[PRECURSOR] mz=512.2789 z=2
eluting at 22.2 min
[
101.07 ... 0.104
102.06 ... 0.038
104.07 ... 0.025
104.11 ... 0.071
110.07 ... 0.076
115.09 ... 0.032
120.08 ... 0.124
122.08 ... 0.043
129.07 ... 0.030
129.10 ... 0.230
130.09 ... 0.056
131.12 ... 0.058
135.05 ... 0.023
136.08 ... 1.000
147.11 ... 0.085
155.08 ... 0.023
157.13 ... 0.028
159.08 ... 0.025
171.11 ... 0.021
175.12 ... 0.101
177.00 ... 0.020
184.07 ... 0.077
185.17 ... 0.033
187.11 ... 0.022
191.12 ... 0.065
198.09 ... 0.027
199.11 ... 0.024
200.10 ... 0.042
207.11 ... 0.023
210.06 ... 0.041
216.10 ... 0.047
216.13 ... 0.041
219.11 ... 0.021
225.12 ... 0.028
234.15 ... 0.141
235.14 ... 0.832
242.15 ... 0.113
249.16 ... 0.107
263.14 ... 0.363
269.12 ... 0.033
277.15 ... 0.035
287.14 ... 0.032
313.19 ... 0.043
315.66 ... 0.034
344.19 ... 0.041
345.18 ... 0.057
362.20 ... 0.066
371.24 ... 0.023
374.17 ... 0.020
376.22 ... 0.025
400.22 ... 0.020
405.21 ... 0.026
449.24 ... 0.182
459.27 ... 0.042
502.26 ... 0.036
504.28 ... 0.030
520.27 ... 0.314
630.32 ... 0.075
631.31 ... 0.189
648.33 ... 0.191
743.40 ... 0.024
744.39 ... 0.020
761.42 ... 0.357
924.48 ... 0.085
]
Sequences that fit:
- VYLQASQSK, probability 0.99
Calculated monoisotopic mass: 1022.5397 Da | Share of listed intensity explained: 83% | Backbone bonds with an ion: 8 of 8 | Neutral mass: 1022.543 Da | Order not shown by the fragments: none
Fragment ions:
136.08 immonium Y
235.14 a2
263.14 b2
761.42 y7
520.27 y5
129.10 y1-H2O
648.33 y6
631.31 y6-NH3
449.24 y4
234.15 y2
242.15 int. LQ
249.16 int. YL-CO
101.07 immonium Q
924.48 y8
147.11 y1
630.32 y6-H2O
362.20 y3
345.18 y3-NH3
130.09 y1-NH3
216.10 int. SQ
313.19 int. LQA
200.10 int. QA
216.13 y2-H2O
344.19 y3-H2O
502.26 y5-H2O
277.15 int. YL
315.66 y6-H2O^2+
269.12 int. QAS-H2O
287.14 int. QAS
504.28 b4
225.12 y4^2+
198.09 int. SQ-H2O
405.21 int. YLQ
376.22 b3
159.08 int. AS
743.40 y7-H2O
400.22 int. LQAS
374.17 int. ASQS
744.39 y7-NH3

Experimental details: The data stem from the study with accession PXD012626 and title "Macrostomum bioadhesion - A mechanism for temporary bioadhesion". Sample source (organism): Macrostomum lignano. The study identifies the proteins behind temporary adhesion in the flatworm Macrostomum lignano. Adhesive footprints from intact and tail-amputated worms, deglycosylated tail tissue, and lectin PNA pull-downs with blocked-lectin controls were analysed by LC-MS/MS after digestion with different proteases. Recorded for this sample: strain: DV1. The digestion used trypsin. Which instrument and fragmentation? Q Exactive and HCD.